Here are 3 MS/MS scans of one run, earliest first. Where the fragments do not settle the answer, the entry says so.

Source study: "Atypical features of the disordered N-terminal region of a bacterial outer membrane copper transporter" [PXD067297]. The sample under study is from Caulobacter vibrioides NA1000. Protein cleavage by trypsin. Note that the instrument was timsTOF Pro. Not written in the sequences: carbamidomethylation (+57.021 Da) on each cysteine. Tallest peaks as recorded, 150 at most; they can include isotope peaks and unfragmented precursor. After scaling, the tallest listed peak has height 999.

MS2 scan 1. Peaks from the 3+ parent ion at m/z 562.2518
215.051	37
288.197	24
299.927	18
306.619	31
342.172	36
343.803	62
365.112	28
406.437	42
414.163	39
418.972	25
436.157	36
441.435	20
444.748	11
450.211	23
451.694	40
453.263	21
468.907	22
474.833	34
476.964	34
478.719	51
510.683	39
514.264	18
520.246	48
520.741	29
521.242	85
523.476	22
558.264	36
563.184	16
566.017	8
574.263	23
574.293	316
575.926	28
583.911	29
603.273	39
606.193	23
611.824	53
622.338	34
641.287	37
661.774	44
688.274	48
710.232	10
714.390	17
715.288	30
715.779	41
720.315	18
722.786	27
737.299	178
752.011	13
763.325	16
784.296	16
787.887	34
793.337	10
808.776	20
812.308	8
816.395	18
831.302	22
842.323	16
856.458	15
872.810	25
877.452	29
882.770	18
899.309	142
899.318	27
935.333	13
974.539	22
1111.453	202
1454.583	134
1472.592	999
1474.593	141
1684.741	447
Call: unidentified
Observed mass: 1683.734 Da

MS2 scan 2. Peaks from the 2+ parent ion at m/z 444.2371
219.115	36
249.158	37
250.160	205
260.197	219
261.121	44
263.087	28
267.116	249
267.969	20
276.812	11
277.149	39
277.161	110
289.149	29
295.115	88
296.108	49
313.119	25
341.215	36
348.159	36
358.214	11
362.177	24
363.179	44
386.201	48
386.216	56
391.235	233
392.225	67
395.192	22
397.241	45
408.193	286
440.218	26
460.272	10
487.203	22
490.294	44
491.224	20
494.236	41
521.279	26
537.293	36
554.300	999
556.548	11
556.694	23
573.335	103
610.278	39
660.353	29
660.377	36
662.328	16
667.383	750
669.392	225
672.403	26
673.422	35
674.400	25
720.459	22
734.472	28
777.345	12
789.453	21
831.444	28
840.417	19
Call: GYIYMLK
Estimated confidence: high, 95%
Could also be: none in contention
Modifications: none | Elemental formula: C43H66N8O10S | Backbone bonds with an ion: 4 of 6 | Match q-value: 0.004 | Observed mass: 886.460 Da | Stretches of unproven order: G1-Y2, L6-K7
Peak identities: 260.20: y2; 391.24: y3; 554.30: y4; 667.38: y5; 610.28: b5-H2O; 408.19: int(IYM); 440.22: int(YIY); 521.28: int(IYML)

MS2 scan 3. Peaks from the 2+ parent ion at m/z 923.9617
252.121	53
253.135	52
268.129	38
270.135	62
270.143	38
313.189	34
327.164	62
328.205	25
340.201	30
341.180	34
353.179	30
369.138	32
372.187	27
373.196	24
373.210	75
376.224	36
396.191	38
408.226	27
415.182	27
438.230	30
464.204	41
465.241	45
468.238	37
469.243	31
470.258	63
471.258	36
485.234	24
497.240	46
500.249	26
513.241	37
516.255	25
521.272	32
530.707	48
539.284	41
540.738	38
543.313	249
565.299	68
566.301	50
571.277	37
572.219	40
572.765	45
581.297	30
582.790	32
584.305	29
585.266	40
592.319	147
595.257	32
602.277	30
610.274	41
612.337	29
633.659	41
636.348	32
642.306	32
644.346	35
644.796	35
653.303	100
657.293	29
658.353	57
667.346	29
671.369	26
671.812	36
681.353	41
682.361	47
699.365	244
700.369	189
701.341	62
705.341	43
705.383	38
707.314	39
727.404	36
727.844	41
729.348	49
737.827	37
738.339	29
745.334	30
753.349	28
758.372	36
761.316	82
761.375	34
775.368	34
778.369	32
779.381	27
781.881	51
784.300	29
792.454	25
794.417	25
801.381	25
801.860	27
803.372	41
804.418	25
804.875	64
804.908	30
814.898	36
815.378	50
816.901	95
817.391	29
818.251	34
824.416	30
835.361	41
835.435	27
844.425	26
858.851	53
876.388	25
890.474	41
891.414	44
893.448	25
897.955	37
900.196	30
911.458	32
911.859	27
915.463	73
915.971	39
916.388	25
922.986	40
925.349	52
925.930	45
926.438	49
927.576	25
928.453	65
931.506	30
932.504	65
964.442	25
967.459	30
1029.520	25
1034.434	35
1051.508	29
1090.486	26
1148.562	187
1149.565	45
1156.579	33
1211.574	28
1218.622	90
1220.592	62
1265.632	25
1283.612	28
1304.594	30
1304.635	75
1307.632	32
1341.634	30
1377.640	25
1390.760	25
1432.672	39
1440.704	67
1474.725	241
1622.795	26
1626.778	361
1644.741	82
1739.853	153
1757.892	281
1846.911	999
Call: TIASPSAAPADASAAPATAIA + a sodium ion in place of a proton (+21.982 Da) (site open)
Estimated confidence: low, 40%
Could also be: none in contention
Observed mass: 1845.909 Da
Peak identities: 543.31: y6; 1051.51: y12; 1148.56: y13; 1377.64: y16; 1474.73: y17; 373.21: b4; 470.26: b5; 699.37: b8; 1304.59: b15; 1757.89: b20; 539.28: b6-H2O; 681.35: b8-H2O; 1626.78: b19-H2O; 1739.85: b20-H2O; 671.37: a8; 915.46: parent-NH3^2; 1846.91: parent; 341.18: int(APAT); 471.26: b5 isotope; 700.37: b8 isotope; 915.97: parent-NH3^2 isotope; 1149.57: y13 isotope